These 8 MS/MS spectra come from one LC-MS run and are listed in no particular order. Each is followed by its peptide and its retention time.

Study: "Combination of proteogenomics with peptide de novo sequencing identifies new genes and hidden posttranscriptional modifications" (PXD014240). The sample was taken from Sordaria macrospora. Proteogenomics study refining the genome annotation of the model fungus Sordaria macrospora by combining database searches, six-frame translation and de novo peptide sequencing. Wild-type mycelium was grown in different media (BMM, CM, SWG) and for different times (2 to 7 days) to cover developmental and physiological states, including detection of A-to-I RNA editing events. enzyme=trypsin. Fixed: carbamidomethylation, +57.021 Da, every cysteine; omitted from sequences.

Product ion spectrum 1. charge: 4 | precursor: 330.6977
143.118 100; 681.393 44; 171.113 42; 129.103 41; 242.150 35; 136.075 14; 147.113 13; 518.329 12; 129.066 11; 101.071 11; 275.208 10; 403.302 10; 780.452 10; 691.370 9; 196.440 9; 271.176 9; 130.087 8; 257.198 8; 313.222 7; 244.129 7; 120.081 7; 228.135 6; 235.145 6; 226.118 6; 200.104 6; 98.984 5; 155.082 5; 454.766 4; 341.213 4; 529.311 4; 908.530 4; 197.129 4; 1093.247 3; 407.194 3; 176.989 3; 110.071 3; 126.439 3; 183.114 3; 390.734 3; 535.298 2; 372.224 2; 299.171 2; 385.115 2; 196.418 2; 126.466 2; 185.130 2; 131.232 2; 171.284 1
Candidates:
1) GIAVAGAVYDKKK 99%
Matched peaks:
int AG-CO	101.071
int AG	129.066
y1-H2O	129.103
y1-NH3	130.087
Imm-Y	136.075
a2	143.118
y1	147.113
b2	171.113
int IA	185.130
int AGA	200.104
int VAG	228.135
b3	242.150
int DK	244.129
y2-H2O	257.198
y2	275.208
int AVAG	299.171
int DKK	372.224
y6++	390.734
y3	403.302
int YDK	407.194
y8++	454.766
y4	518.329
y5	681.393
tR = 12.6 min

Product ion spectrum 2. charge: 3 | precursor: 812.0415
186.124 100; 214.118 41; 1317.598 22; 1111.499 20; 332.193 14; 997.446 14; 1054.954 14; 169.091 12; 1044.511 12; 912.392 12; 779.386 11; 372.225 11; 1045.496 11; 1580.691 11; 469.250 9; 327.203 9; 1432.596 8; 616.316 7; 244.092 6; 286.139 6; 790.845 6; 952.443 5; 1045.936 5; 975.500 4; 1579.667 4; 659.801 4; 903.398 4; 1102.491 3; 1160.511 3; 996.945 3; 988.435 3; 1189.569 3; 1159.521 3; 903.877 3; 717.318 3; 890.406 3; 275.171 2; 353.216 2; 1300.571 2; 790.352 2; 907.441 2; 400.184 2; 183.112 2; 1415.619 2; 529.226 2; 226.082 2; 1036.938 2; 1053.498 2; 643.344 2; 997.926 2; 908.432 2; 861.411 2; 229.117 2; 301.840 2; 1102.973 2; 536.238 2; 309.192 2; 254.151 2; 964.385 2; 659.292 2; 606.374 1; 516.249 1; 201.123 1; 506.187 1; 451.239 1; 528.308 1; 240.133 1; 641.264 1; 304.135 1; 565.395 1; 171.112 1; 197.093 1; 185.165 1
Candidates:
1) NVLDGLNEFDGTDHQYFHGGAK 99%
Matched peaks:
int GL	171.112
a2	186.124
b2-NH3	197.093
y2-NH3	201.123
b2	214.118
int NE-H2O	226.082
int LD	229.117
int NE	244.092
y3	275.171
int LDG	286.139
b3-H2O	309.192
b3	327.203
y4	332.193
int DGLN	400.184
y5	469.250
int NEFD	506.187
y6	616.316
y12++	659.292
y7	779.386
y14++	790.352
y8-NH3	890.406
y8	907.441
y18-NH3++	988.435
y18++	996.945
y9	1044.511
y19-NH3++	1045.936
y20-NH3++	1102.491
y10	1159.521
y12-NH3	1300.571
y12	1317.598
y13-NH3	1415.619
y13	1432.596
y14	1579.667
tR = 54.5 min

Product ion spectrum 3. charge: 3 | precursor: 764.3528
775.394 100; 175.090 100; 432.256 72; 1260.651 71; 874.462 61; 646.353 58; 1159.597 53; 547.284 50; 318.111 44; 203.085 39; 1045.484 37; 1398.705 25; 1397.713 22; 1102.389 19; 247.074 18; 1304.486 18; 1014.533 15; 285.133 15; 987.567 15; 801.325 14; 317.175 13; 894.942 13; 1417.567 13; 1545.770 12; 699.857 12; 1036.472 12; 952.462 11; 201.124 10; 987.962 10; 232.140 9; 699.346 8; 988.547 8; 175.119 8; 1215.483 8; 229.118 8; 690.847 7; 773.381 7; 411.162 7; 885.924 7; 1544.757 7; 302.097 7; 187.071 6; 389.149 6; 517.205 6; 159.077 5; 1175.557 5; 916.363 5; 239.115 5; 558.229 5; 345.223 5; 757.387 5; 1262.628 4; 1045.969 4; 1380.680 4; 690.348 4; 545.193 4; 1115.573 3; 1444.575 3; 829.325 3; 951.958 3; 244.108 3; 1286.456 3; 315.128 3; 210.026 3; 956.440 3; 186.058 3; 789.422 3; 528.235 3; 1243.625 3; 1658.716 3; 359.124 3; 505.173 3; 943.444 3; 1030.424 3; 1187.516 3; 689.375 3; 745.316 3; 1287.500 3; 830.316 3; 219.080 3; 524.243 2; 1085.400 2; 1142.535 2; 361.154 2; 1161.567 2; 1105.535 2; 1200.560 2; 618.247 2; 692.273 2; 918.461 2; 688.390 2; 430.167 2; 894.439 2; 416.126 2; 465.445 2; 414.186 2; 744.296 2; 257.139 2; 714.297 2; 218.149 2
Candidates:
1) AMDADGWFHTGDIVEVDSLGR 99%
Matched peaks:
int TG	159.077
a2	175.090
y1	175.119
int DA	187.071
int SL	201.124
b2	203.085
int MD-CO	219.080
int DI	229.118
y2	232.140
int HT	239.115
int GW	244.108
int MD	247.074
int FH-CO	257.139
int FH	285.133
int DAD	302.097
b3	318.111
y3	345.223
a4	361.154
b4	389.149
int HTGD	411.162
y4	432.256
int GWFH	528.235
y5	547.284
y6	646.353
y13-H2O++	690.348
y13-NH3++	690.847
y13++	699.346
y7-H2O	757.387
y7	775.394
y8	874.462
y16-NH3++	885.924
y16++	894.439
y17-NH3++	943.444
y17++	951.958
y19-NH3++	1036.472
y11	1159.597
y12-NH3	1243.625
y12	1260.651
b12	1304.486
y13-NH3	1380.680
y13	1397.713
y13 isotope	1398.705
b13	1417.567
y14	1544.757
y14 isotope	1545.770
tR = 75.6 min

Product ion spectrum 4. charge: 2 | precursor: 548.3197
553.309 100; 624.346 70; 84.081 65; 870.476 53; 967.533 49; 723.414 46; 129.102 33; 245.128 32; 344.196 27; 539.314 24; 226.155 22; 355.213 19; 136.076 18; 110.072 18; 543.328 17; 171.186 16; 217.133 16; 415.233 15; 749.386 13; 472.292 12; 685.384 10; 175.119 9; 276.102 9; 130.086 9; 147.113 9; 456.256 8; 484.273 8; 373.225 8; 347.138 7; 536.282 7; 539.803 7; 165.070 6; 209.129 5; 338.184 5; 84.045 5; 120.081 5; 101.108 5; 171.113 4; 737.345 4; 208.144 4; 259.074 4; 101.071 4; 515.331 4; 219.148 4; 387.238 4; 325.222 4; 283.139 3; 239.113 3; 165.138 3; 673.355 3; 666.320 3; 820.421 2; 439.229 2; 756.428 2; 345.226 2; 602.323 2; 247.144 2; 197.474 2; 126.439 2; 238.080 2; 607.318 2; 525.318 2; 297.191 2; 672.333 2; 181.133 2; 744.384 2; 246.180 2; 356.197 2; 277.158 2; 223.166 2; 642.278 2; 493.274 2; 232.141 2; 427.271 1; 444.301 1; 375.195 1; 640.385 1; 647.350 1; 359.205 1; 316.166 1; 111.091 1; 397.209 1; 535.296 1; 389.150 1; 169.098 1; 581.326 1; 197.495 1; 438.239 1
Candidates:
1) KPFVAPPPSR 99%
Matched peaks:
Imm-K-NH3	84.081
a1	101.108
Imm-F	120.081
int AP	169.098
int VA	171.113
y1	175.119
b2-H2O	208.144
b2-NH3	209.129
int FV-CO	219.148
b2	226.155
y2-NH3	245.128
int FV	247.144
y5++	277.158
int PFV	344.196
a3	345.226
b3-H2O	355.213
b3-NH3	356.197
y3	359.205
b3	373.225
int PFVA	415.233
y4-NH3	439.229
y4	456.256
b4	472.292
y9++	484.273
a5	515.331
b5-H2O	525.318
y5-H2O	535.296
y5-NH3	536.282
prec-H2O++	539.314
prec-NH3++	539.803
b5	543.328
y5	553.309
y6-NH3	607.318
y6	624.346
b6	640.385
y7	723.414
y8	870.476
y9	967.533
tR = 14.0 min

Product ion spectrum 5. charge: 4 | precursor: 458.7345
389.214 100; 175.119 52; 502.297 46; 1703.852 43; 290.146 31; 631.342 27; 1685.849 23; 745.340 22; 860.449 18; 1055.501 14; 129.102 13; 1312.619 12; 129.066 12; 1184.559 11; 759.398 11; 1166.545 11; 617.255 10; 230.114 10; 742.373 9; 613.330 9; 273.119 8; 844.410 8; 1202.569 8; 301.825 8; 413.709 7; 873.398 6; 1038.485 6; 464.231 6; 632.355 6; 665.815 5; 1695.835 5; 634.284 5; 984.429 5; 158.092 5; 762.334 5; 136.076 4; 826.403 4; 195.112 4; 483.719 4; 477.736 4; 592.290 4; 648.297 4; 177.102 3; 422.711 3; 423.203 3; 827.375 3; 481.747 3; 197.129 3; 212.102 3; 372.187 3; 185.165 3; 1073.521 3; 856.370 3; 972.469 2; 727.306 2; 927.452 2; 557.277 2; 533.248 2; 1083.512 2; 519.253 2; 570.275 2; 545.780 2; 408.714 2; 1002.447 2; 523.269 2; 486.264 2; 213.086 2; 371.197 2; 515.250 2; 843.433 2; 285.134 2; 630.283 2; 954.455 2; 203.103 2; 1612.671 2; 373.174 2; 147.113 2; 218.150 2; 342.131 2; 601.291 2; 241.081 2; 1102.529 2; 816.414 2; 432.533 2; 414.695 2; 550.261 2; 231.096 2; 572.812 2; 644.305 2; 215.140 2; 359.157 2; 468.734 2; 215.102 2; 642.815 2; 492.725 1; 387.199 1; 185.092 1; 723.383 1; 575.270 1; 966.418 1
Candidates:
1) GATERDDKVTQELVDR 99%
Matched peaks:
b2	129.066
y1-NH3	158.092
y1	175.119
y3++	195.112
int TE-CO	203.103
b3-H2O	212.102
int TE-H2O	213.086
int VD	215.102
b3	230.114
int TE	231.096
y2-NH3	273.119
y2	290.146
b4	359.157
y3-NH3	372.187
int TER	387.199
y3	389.214
b9-H2O++	477.736
y4	502.297
b5	515.250
b11-H2O++	592.290
b11++	601.291
y5-H2O	613.330
b6	630.283
y5	631.342
b12++	665.815
b7-H2O	727.306
y6-NH3	742.373
y6	759.398
b8-NH3	856.370
y7	860.449
b8	873.398
b9-H2O	954.455
b9	972.469
b10-H2O	1055.501
b10	1073.521
b11-NH3	1184.559
b12-H2O	1312.619
y14-H2O	1685.849
y14	1703.852
tR = 20.2 min

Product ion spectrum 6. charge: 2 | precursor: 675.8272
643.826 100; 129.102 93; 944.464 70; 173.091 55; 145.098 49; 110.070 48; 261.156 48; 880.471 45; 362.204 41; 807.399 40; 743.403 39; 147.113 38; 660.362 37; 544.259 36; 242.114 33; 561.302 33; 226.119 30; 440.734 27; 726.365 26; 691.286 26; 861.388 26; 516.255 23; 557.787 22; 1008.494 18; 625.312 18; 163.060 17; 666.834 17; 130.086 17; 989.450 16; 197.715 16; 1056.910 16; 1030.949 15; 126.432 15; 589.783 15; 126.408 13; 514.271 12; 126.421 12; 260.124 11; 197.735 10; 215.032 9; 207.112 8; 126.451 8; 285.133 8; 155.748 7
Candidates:
1) TASFHM[Oxidation]VAQTNK 99%
Matched peaks:
Imm-H	110.070
y1-H2O	129.102
y1-NH3	130.086
a2	145.098
y1	147.113
b2	173.091
b3-H2O	242.114
b3	260.124
y2	261.156
int FH	285.133
y3	362.204
a5	516.255
b5	544.259
y10-CH4SO++	557.787
y5	561.302
y10++	589.783
y11++	625.312
prec-CH4SO++	643.826
y6	660.362
prec-H2O++	666.834
b6	691.286
y7-CH4SO	743.403
y7	807.399
b8	861.388
y8	944.464
b9	989.450
tR = 7.1 min

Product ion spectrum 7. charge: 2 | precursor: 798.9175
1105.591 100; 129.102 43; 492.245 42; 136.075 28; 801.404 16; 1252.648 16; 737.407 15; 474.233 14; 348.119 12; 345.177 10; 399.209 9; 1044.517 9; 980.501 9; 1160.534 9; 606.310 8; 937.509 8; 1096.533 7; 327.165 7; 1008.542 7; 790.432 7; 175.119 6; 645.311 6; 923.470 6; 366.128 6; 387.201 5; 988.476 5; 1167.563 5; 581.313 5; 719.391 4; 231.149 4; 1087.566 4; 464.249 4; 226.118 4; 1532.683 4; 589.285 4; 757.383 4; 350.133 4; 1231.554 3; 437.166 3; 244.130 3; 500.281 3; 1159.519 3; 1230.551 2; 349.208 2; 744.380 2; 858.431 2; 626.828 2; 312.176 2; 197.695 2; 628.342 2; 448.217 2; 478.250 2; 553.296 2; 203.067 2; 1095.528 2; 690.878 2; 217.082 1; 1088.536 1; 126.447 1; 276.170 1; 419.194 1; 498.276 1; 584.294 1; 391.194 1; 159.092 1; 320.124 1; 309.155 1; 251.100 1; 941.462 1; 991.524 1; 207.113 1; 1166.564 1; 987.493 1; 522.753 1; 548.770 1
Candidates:
1) TDKFPAFAIQETTK 99%
Matched peaks:
y1-H2O	129.102
b2	217.082
int DK	244.130
int KF	276.170
b3-H2O	327.165
b3	345.177
y3	349.208
y7-NH3++	387.201
a4	464.249
b4-H2O	474.233
y4	478.250
b4	492.245
y10++	553.296
y5-NH3	589.285
y5	606.310
y11++	626.828
int PAFAIQ	628.342
y12++	690.878
y6	719.391
y7	790.432
y8	937.509
b9	991.524
y9	1008.542
y10-H2O	1087.566
y10	1105.591
y11	1252.648
Likely interfering peptide: DSYADGWGVM[Oxidation]VSHR, charge 2, m/z 798.35; its peaks: y1 175.119, b2 203.067, y2 312.176, b3 366.128, y3 399.209, b4 437.166, y4 498.276, y5 645.311, y6 744.380, y7 801.404
tR = 46.1 min

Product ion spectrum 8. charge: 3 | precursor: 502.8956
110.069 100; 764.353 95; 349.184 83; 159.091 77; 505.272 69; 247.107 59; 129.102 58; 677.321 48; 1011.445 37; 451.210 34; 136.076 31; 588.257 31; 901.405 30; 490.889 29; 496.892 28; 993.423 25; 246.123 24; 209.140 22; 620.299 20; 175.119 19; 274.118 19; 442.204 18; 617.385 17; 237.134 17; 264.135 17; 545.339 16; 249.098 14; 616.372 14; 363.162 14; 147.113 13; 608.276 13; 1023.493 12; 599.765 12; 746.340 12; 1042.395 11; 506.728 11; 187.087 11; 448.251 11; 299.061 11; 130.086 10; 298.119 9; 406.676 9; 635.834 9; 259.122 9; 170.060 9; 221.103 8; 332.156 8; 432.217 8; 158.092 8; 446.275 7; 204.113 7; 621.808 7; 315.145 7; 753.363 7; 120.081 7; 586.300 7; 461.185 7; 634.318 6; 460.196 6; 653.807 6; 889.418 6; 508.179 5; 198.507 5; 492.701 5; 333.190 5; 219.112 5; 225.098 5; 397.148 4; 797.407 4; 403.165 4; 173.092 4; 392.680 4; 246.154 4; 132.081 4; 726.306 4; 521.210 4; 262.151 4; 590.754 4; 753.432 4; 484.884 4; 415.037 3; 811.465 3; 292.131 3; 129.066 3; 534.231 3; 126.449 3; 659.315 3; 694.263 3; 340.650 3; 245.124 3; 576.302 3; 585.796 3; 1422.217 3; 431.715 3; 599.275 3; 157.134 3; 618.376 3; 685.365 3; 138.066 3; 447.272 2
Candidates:
1) QYWQHSGDGVSSR 99%
Matched peaks:
Imm-Y	136.076
y1-NH3	158.092
Imm-W	159.091
y1	175.119
int HS	225.098
y2-NH3	245.124
y2	262.151
a2	264.135
b2-H2O	274.118
b2	292.131
int WQ	315.145
y3-NH3	332.156
y3	349.184
b5-H2O++	363.162
int HSGD	397.148
b6-H2O++	406.676
y9-H2O++	442.204
y4	448.251
y9++	451.210
b3-H2O	460.196
b3-NH3	461.185
b8-H2O++	492.701
prec-H2O+++	496.892
y5	505.272
y10-NH3++	506.728
b9-H2O++	521.210
b4-H2O	588.257
y11-H2O++	599.275
y11-NH3++	599.765
y11++	608.276
y6	620.299
y7-H2O	659.315
y7	677.321
b5-NH3	726.306
y8-H2O	746.340
y8	764.353
y9	901.405
b9-NH3	1042.395
tR = 11.9 min